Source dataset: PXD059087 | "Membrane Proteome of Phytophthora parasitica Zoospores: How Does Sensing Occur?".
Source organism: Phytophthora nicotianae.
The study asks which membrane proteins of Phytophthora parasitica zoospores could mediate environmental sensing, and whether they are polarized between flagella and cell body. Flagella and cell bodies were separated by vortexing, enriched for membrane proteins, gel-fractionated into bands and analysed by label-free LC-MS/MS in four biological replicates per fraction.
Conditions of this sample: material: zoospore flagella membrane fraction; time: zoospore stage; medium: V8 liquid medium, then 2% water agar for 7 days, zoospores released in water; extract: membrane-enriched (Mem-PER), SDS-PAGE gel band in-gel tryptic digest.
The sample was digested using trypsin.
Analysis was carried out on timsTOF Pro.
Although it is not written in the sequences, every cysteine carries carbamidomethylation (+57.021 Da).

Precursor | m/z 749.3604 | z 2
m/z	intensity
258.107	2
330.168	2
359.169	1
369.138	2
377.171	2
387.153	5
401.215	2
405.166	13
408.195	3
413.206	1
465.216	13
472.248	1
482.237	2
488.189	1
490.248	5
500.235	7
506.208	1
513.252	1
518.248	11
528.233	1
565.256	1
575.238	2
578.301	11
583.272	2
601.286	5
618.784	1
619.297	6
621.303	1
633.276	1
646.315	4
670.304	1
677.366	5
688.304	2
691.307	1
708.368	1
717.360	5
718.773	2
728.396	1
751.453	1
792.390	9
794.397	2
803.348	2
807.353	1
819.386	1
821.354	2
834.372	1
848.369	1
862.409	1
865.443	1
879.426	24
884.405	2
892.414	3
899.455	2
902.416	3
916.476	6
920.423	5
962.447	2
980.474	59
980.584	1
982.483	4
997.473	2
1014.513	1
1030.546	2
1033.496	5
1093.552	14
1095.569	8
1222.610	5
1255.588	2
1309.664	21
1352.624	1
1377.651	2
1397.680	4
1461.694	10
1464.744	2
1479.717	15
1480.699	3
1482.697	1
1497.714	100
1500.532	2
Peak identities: y3 +NM(ox)K at 408.195, y4 +G at 465.216, y5 +I at 578.301, y6 +V at 677.366, y7 +D at 792.390, y8 +S at 879.426, y9 +T at 980.474, y10 +I at 1093.552, y11 +Q(deam) at 1222.610, b4 at 405.166, b5 +I at 518.248, b6 +T at 619.297, b8 +SD at 821.354, b9 +V at 920.423, b10 +I at 1033.496, y4-CH4SO at 401.215, y7-CH4SO at 728.396, y8-NH3 at 862.409, y9-CH4SO at 916.476, y9-H2O at 962.447, y12-H2O 2+ at 646.315, b3-H2O at 258.107, b4-H2O at 387.153, b5-H2O at 500.235, b6-H2O at 601.286, b7-H2O at 688.304, b8-H2O at 803.348, b9-H2O at 902.416, precursor-CH4SO 2+ at 717.360, precursor at 1497.714, internal SQ(deam)I at 330.168
Best match: TSSQ(deam)ITSDVIGNM(ox)K
How sure: near certain, 99%
Elemental formula: C60H104N16O26S
Monoisotopic mass: 1496.7028 Da
Mass error: +2.3 ppm
Matched intensity: 72%